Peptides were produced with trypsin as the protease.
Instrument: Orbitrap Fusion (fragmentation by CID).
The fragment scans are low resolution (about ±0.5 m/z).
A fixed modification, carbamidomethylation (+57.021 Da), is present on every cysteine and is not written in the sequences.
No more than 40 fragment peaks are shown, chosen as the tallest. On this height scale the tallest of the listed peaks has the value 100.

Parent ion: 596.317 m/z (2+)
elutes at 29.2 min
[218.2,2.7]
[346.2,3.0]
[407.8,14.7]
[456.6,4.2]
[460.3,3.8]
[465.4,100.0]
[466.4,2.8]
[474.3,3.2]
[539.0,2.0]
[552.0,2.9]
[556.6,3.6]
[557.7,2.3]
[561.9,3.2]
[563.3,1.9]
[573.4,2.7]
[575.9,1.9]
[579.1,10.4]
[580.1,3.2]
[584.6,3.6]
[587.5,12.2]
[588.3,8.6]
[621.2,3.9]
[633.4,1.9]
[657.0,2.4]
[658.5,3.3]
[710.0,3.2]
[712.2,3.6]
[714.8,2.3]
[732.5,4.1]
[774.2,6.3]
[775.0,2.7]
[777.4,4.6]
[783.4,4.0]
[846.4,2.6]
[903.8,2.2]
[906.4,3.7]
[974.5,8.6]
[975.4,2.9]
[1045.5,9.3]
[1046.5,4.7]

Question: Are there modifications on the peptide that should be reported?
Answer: Negative.

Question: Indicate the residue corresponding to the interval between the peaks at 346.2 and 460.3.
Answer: Delta = 114.1; match: asparagine (N) (residue mass 114.0).

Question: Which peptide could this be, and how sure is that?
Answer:
1. FDDRVVNGAAK [near certain, 99%]

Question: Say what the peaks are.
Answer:
y(2)	218.2
y(4)	346.2
y(5)	460.3
y(7)	658.5
y(8)++	407.8
y(9)++	465.4
b(5)	633.4
b(6)	732.5
b(7)	846.4
b(9)	974.5
b(10)	1045.5
precursor-H2O++	587.5
b(9) iso1	975.4
b(10) iso1	1046.5

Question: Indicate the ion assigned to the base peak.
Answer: m/z 465.4 is identified as y(9)++, representing the last 9 residues (DRVVNGAAK), charge 2+.

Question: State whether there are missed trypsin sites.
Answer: 1 left uncut: after R4.